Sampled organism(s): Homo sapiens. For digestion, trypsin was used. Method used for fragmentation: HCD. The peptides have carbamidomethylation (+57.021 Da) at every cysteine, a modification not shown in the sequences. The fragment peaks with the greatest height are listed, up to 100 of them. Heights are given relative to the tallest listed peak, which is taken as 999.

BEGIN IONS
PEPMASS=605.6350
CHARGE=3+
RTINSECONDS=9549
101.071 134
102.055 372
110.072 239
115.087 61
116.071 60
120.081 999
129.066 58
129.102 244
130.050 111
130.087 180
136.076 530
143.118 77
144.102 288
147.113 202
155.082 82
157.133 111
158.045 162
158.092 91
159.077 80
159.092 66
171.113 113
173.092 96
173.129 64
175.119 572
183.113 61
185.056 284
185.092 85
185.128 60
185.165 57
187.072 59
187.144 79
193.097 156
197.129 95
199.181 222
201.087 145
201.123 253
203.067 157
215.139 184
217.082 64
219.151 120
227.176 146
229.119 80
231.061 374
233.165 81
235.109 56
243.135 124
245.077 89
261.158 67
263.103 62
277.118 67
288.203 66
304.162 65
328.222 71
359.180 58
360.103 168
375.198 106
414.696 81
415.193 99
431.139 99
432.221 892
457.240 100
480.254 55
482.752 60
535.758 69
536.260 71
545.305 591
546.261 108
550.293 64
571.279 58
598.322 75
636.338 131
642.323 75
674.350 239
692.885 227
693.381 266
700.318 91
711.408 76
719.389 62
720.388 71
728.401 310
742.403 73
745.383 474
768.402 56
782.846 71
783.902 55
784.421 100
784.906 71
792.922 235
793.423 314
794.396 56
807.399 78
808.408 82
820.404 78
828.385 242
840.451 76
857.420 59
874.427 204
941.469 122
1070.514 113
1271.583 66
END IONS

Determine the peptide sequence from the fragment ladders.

Precursor at m/z 605.6350 and 3+, hence neutral mass 1813.883 Da.

Here is the y series, read from the C-terminus and starting from water plus a proton (19.018):
y1 175.119: +156.101 = R
y2 304.162: +129.043 = E
y3 375.198: +71.036 = A
y4 432.221: +57.023 = G
y5 545.305: +113.084 = L/I
y6 674.350: +129.045 = E
y7 745.383: +71.033 = A
y8 874.427: +129.044 = E
The gap from the last y ion to the whole peptide (MH+) is 940.46, which corresponds to a stretch of undetermined residues

Beginning at a proton (1.007), read the b ions from the N-terminus:
b2 231.061: +230.054 = tentatively D + D
b3 360.103: +129.042 = E
b4 431.139: +71.036 = A
b 828.385: +397.246 = a stretch of undetermined residues
b 941.469: +113.084 = L/I
b 1070.514: +129.045 = E

These singly charged ions give only part of the sequence: <gap 230.054>EA<gap 397.246>LEAELGAER. Any L could be I.

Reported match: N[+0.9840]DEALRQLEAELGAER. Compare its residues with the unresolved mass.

The gap of 230.054 is N[+0.9840]D, calculated 230.054.
The gap of 397.246 is LRQ, calculated 397.244.
Calculated mass 1813.881 Da; observed 1813.883 Da.

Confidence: 99%
Explained peaks: y4 432.22, y5 545.31, y1 175.12, y7 745.38, b2 231.06, imm(E) 102.06, y14(2+) iso1 793.42, y13(2+) 728.40, y12(2+) iso1 693.38, b7 828.39, y6 674.35, y14(2+) 792.92, y12(2+) 692.89, y8 874.43, b3 360.10, a2 203.07, imm(Q) 101.07, y11(2+) 636.34, b8 941.47, b9 1070.51, y3 375.20, y4-17 415.19, b4 431.14, y1-17 158.09, b7(2+) 414.70, b9(2+) iso1 536.26, b9(2+) 535.76, y2 304.16, y13-18(2+) 719.39, b10(2+) 571.28